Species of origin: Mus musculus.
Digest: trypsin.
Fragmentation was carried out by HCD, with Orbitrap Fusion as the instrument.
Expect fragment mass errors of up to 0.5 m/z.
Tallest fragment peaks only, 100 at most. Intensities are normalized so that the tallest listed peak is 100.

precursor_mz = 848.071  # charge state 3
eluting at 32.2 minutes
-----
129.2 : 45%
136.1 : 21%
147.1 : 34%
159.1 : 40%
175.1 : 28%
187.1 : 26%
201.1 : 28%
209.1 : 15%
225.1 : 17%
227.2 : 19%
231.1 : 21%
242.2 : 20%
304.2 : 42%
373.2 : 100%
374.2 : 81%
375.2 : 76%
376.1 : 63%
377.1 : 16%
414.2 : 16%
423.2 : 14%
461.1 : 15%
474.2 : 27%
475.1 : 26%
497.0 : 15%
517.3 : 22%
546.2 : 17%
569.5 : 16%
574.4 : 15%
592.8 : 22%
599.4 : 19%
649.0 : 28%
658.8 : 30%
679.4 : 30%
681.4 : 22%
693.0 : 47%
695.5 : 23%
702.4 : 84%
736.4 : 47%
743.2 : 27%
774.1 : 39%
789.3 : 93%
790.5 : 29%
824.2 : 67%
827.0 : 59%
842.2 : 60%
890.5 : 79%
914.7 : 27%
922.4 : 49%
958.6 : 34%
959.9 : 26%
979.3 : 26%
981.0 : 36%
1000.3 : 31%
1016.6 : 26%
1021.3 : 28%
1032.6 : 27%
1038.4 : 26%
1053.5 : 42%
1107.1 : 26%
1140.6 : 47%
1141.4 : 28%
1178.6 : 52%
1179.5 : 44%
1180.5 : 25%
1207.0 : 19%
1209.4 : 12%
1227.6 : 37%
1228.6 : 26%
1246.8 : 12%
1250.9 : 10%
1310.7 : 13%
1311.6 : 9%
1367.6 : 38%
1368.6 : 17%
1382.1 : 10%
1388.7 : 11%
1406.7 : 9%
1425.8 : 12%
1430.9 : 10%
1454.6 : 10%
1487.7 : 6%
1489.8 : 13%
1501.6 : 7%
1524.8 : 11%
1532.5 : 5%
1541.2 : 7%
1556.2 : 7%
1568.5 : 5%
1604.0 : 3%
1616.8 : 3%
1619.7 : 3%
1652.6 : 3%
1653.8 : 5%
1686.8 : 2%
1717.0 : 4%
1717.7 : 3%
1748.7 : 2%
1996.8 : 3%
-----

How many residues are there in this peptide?
The peptide has 24 residues.

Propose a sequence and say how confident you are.
SVGSHTTRDSSSLSSYTSGVLEER [secure]

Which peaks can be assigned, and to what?
789.3 y7; 702.4 y6; 890.5 y8; 842.2 p-H2O+++; 827.0 b16++; 1178.6 y22++; 1140.6 y10; 736.4 b15-H2O++; 304.2 y2; 1053.5 y9; 159.1 a2; 1227.6 y11; 175.1 y1; 1141.4 y10 isotope; 1228.6 y11 isotope; 1038.4 y19++; 187.1 b2; 592.8 b12-H2O++; 136.1 immonium Y; 546.2 y4; 1489.8 b15; 1717.0 y16; 1652.6 b16; 1996.8 b20

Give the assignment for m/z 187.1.
For m/z 187.1, the assignment is b2: the first 2 residues (SV), charge 1+.

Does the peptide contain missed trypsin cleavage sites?
n = 1; after R8.

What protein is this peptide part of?
Cdc42 effector protein 4 (Cdc42ep4, Q9JM96), residues 291 to 314.

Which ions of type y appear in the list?
y1, y2, y4, y6, y7, y8, y9, y10, y11, y16, y19 and y22.